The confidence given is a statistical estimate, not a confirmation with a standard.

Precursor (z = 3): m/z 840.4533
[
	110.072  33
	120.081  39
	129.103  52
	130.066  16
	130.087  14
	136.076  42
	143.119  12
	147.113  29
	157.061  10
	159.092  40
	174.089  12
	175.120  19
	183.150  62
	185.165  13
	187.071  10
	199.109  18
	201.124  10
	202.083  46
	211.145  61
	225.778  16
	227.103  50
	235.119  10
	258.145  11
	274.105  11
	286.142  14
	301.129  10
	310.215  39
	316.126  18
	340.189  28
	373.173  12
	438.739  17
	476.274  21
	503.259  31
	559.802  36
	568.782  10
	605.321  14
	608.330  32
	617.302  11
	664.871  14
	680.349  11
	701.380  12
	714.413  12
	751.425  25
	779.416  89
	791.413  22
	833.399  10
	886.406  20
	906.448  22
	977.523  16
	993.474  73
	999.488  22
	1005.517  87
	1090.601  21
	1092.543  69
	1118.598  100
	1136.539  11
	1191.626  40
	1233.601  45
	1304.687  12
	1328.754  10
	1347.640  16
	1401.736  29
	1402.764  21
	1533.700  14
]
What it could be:
- GHRIESVPELPLVVSDSVESIEK (confidence 0.99)
PTMs: none
Theoretical neutral mass: 2518.3279 Da
Precursor mass error: +4.0 ppm
Matched intensity: 71%
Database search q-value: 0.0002
Peak labels:
y1 +K	147.113
y4 +SIE	476.274
y5 +E	605.321
y7 +SV	791.413
y8 +D	906.448
y9 +S	993.474
y10 +V	1092.543
y11 +V	1191.626
y12 +L	1304.687
y13 +P	1401.736
y13++	701.380
b6	680.349
b7 +V	779.416
b8++ +P	438.739
b9 +E	1005.517
b9++	503.259
b10 +L	1118.598
b10++	559.802
b11++ +P	608.330
b12 +L	1328.754
b12++	664.871
b13++ +V	714.413
y1-H2O	129.103
y1-NH3	130.087
y2-H2O	258.145
y2-NH3++	130.066
a7	751.425
a9	977.523
a10	1090.601
internal LP-CO	183.150
internal PE-CO	199.109
internal SI	201.124
internal LP	211.145
internal PE	227.103
internal PLV	310.215
internal PEL	340.189
imm(H)	110.072

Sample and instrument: enzyme=trypsin. How were the ions fragmented? By HCD.